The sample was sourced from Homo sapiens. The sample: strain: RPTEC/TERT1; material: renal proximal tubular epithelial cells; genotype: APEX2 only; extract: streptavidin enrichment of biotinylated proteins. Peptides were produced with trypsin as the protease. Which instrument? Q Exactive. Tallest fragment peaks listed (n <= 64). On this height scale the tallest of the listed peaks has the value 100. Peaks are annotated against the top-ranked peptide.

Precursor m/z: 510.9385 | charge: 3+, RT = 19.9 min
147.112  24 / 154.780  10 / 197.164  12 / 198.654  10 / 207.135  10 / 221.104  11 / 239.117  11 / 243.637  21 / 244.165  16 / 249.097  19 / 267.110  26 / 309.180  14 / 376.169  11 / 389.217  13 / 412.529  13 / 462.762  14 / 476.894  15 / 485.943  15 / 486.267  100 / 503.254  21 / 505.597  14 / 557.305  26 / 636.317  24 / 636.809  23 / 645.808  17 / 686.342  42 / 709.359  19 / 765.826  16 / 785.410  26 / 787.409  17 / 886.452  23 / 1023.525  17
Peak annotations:
147.112,y1+
243.637,y5++
249.097,internal EH-H2O
267.110,internal EH
376.169,internal HHT
389.217,y4+
486.267,y5+
503.254,y10-H2O++
557.305,y6+
636.317,y12-H2O++
636.809,y12-NH3++
686.342,y7+
709.359,y13++
785.410,y8+
886.452,y9+
1023.525,y10+
Best candidate: LKEHHTVEAPGGQK 0.99
Chemical formula: C66H107N21O21 | Mass error: -0.9 ppm | Matched intensity: 67% | From protein: Calmodulin-regulated spectrin-associated protein 2 (CAMSAP2, Q08AD1)